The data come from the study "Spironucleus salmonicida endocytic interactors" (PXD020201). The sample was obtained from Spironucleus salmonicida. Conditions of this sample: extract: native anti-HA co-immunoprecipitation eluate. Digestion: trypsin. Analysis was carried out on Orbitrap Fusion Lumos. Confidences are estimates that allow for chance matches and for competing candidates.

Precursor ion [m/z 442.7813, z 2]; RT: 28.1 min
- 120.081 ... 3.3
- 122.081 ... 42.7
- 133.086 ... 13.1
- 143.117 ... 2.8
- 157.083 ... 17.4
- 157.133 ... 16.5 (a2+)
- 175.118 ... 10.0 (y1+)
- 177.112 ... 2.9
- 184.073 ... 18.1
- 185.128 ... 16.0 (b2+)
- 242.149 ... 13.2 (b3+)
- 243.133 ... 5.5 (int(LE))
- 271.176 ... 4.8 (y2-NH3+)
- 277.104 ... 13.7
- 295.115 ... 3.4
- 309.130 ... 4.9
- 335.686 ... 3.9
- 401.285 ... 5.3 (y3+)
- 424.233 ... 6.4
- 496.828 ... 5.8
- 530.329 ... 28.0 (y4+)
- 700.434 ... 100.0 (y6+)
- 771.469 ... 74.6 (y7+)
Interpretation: IAGLEIIR
Assignment confidence: 0.99
PTMs: none
Elemental formula: C40H73N11O11
Monoisotopic mass: 883.5491 Da
Precursor mass error: -1.2 ppm
Bonds covered: 6 of 7
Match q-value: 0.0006
Observed mass: 883.548 Da
Residues the ladder does not order: none